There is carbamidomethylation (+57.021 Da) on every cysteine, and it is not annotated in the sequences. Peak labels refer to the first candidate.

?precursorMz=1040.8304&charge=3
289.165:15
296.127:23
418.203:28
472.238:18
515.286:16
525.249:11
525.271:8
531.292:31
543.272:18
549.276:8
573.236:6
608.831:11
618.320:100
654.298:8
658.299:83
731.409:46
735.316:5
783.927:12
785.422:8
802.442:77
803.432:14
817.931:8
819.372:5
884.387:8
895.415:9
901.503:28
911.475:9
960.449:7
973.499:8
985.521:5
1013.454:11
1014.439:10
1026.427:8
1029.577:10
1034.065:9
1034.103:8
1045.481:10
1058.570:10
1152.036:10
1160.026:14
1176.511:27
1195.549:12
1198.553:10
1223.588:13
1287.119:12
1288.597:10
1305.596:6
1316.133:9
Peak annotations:
- y2, 289.165
- y3, 418.203
- y4, 531.292
- y5, 618.320
- y6, 731.409
- y7, 802.442
- y8, 901.503
- y9, 1029.577
- y9 2+, 515.286
- b5, 472.238
- b6, 543.272
- b7, 658.299
- b9, 884.387
- b10, 1013.454
- b11, 1176.511
- y7-NH3, 785.422
- y20-NH3 2+, 1223.588
- y22-H2O 2+, 1316.133
- b6-H2O, 525.271
Putative peptide: AAESLADPEEYPNLFEEWQVALSLENR
Confidence: high
Chemical formula: C139H206N34O48
Calculated monoisotopic mass: 3119.4724 Da
Share of listed intensity explained: 66%
Bonds covered: 14 of 26

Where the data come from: Source species: Arabidopsis thaliana. Conditions of this sample: extract: IgG bead affinity purification, in-gel tryptic digest. The peptides result from digestion with trypsin. Tandem mass spectra were obtained on maXis.